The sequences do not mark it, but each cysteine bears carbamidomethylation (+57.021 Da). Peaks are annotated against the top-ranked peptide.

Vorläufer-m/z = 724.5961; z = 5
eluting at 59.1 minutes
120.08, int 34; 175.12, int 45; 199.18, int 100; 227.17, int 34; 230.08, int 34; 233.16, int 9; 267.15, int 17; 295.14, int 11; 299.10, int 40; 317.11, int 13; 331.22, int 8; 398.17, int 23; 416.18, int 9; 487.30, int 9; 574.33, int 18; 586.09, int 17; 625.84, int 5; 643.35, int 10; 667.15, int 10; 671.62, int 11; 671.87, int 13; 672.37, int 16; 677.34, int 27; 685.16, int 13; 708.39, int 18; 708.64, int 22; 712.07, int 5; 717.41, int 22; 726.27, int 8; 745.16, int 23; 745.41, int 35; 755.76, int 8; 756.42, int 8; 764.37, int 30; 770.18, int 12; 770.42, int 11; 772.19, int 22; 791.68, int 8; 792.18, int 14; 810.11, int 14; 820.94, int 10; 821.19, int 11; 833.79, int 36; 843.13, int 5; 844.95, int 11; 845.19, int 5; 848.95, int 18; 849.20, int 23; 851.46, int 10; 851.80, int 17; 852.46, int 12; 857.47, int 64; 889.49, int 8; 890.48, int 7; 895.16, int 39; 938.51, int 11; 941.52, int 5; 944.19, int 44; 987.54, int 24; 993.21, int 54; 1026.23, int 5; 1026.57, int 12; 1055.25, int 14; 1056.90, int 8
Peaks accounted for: 175.12 = y1, 331.22 = y2, 717.41 = y19³⁺, 755.76 = y20³⁺, 810.11 = y21³⁺, 833.79 = y22³⁺, 857.47 = y23³⁺, 895.16 = y24³⁺, 944.19 = y25³⁺, 993.21 = y26³⁺, 1026.23 = y27³⁺, 1055.25 = y28³⁺, 227.17 = b2, 199.18 = a2, 230.08 = int(ND), 267.15 = int(FF-CO), 295.14 = int(FF), 299.10 = int(NDS-H2O), 317.11 = int(NDS), 416.18 = int(NDSV), 120.08 = immonium F, 1026.57 = y27³⁺+i
Call: LINDSVFFLAAYDLRQGQEALARLQAALAERR - 90%
Molecular formula: C161H260N48O47
Calculated mass: 3617.9430 Da
Cleavages seen: 13 of 31
From protein: Tubulin-specific chaperone C (TBCC, Q15814)
Residues: 97-128
Measured neutral mass: 3617.944 Da
Residues the ladder does not order: N3-D4, L14-E30

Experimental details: Source species: Homo sapiens. The protease used was trypsin. Frag. method: HCD.